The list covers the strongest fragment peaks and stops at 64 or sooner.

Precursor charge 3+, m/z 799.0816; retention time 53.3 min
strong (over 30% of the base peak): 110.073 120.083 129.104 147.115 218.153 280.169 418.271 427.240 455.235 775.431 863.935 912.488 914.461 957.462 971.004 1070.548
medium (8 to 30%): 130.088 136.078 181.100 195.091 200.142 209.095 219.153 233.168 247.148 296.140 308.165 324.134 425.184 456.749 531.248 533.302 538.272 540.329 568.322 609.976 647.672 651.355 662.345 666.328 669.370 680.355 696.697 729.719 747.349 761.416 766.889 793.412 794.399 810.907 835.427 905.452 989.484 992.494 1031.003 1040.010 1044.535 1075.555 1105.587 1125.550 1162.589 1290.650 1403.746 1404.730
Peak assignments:
110.073  imm. H
120.083  imm. F
129.104  y1-H2O
130.088  y1-NH3
136.078  imm. Y
147.115  y1
181.100  a2
195.091  internal GH
200.142  y2-H2O
209.095  b2
218.153  y2
219.153  internal VF-CO
247.148  internal VF
280.169  a3
296.140  internal TGH
308.165  b3
324.134  internal GHE
418.271  y4
425.184  internal TGHE
427.240  a4
455.235  b4
456.749  y8^2+
533.302  y5
540.329  a5
568.322  b5
651.355  b6-H2O
662.345  y6
669.370  b6
696.697  y18^3+
729.719  y19^3+
766.889  y13^2+
775.431  y7
810.907  b14^2+
835.427  y14^2+
863.935  y15^2+
905.452  y16-H2O^2+
912.488  y8
914.461  y16^2+
971.004  y17^2+
989.484  b17^2+
992.494  b9
1031.003  b18-H2O^2+
1040.010  b18^2+
1044.535  y18^2+
1075.555  y9
1105.587  b10
1162.589  y10
1290.650  y11
1403.746  y12
Match: (-17.03)-QPVFITGHEIQSYHLEDTVAK (prob. 99%)
PTMs: cyclisation to pyroglutamate on the N-terminus; Chemical formula: C109H163N27O34; Calculated mass: 2394.1856 Da; Bond coverage: 19 of 20; Order not shown by the fragments: Q1-P2

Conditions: Sample details: material: bacterial cells; medium: meat simulation medium; time: exponential growth phase. Protease: trypsin. Instrument used: Q Exactive HF-X. Fragmentation used: HCD.